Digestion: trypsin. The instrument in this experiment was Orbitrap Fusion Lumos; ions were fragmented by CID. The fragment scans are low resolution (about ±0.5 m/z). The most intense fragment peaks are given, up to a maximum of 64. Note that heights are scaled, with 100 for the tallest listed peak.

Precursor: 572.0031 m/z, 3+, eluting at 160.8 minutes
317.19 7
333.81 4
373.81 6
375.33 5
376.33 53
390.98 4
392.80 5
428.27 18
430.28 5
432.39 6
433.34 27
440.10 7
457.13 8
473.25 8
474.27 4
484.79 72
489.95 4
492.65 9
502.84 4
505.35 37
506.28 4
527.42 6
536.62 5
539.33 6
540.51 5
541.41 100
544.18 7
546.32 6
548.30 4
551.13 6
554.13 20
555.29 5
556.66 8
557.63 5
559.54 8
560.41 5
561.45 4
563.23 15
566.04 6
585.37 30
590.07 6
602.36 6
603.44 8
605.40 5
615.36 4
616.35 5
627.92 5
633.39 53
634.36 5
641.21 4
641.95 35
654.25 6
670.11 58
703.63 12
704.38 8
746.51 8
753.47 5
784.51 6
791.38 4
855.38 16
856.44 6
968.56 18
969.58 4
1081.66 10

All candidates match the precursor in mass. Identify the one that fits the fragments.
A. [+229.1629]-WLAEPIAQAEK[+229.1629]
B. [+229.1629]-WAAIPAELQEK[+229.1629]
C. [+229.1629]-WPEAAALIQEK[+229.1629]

[+229.1629]-WPEAAALIQEK[+229.1629], candidate C.

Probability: 0.99
Peak identities: 541.41 b(8) 2+, 484.79 b(7) 2+, 670.11 b(10) 2+, 376.33 y(1), 633.39 y(3), 505.35 y(2), 428.27 b(6) 2+, 968.56 b(7), 855.38 b(6), 1081.66 b(8), 492.65 y(7)-H2O 2+ or y(7)-NH3 2+, 746.51 y(4), 856.44 b(6) iso1, 784.51 b(5), 634.36 y(3) iso1, 616.35 y(3)-NH3, 605.40 b(9) 2+, 430.28 y(5) 2+, 969.58 b(7) iso1, 615.36 y(3)-H2O, 506.28 y(2) iso1